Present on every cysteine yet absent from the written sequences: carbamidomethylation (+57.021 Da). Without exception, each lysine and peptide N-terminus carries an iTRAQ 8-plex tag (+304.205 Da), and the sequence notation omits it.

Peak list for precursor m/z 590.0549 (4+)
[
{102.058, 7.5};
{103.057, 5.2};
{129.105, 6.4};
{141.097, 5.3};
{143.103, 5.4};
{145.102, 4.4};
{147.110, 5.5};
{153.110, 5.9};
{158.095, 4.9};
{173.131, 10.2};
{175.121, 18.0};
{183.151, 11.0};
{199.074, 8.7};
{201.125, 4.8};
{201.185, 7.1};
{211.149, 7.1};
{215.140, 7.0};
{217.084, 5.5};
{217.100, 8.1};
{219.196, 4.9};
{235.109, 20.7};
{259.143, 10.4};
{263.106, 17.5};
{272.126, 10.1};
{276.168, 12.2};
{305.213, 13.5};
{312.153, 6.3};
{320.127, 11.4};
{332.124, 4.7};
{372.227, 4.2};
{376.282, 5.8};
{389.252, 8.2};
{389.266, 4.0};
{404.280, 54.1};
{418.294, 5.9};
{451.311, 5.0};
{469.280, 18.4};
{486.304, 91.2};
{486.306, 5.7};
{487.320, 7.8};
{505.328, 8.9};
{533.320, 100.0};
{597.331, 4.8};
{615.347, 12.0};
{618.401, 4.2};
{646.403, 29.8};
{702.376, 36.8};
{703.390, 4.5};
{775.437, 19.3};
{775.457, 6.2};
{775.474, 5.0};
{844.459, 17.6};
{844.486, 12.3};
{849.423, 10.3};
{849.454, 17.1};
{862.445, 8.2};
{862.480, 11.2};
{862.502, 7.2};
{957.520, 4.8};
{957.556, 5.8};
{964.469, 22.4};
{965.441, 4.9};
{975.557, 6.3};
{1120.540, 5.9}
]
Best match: VEIESLFDGVDFSEPLTR
Est. probability: 0.99
Modifications: only the fixed ones; Explained intensity: 70%; Cleavages seen: 14 of 17; Neutral mass: 2356.190 Da; Order not shown by the fragments: F7-V10
Ion assignments:
[
{102.058, 7.5} (unassigned);
{103.057, 5.2} (unassigned);
{129.105, 6.4} (unassigned);
{141.097, 5.3} (unassigned);
{143.103, 5.4} (unassigned);
{145.102, 4.4} (unassigned);
{147.110, 5.5} (unassigned);
{153.110, 5.9} (unassigned);
{158.095, 4.9} (y1-NH3);
{173.131, 10.2} (unassigned);
{175.121, 18.0} (y1);
{183.151, 11.0} (unassigned);
{199.074, 8.7} (unassigned);
{201.125, 4.8} (int. SL);
{201.185, 7.1} (unassigned);
{211.149, 7.1} (unassigned);
{215.140, 7.0} (int. LT);
{217.084, 5.5} (unassigned);
{217.100, 8.1} (unassigned);
{219.196, 4.9} (unassigned);
{235.109, 20.7} (int. FS);
{259.143, 10.4} (y2-NH3);
{263.106, 17.5} (unassigned);
{272.126, 10.1} (int. DGV);
{276.168, 12.2} (y2);
{305.213, 13.5} (intact tag);
{312.153, 6.3} (unassigned);
{320.127, 11.4} (int. FDG);
{332.124, 4.7} (unassigned);
{372.227, 4.2} (y3-NH3);
{376.282, 5.8} (a1);
{389.252, 8.2} (y3);
{389.266, 4.0} (unassigned);
{404.280, 54.1} (b1);
{418.294, 5.9} (unassigned);
{451.311, 5.0} (unassigned);
{469.280, 18.4} (y4-NH3);
{486.304, 91.2} (y4);
{486.306, 5.7} (unassigned);
{487.320, 7.8} (unassigned);
{505.328, 8.9} (a2);
{533.320, 100.0} (b2);
{597.331, 4.8} (y5-H2O);
{615.347, 12.0} (y5);
{618.401, 4.2} (a3);
{646.403, 29.8} (b3);
{702.376, 36.8} (y6);
{703.390, 4.5} (unassigned);
{775.437, 19.3} (unassigned);
{775.457, 6.2} (b4);
{775.474, 5.0} (unassigned);
{844.459, 17.6} (b5-H2O);
{844.486, 12.3} (unassigned);
{849.423, 10.3} (unassigned);
{849.454, 17.1} (y7);
{862.445, 8.2} (unassigned);
{862.480, 11.2} (b5);
{862.502, 7.2} (unassigned);
{957.520, 4.8} (unassigned);
{957.556, 5.8} (b6-H2O);
{964.469, 22.4} (y8);
{965.441, 4.9} (unassigned);
{975.557, 6.3} (b6);
{1120.540, 5.9} (unassigned)
]

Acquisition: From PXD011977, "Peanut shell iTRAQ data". The sample material stems from Arachis hypogaea. Sample details: run type: fraction series; material: shell; extract: high-pH reversed-phase peptide fraction; itraq channels: mixed treatment conditions. Digestion: trypsin. The instrument used was TripleTOF 5600.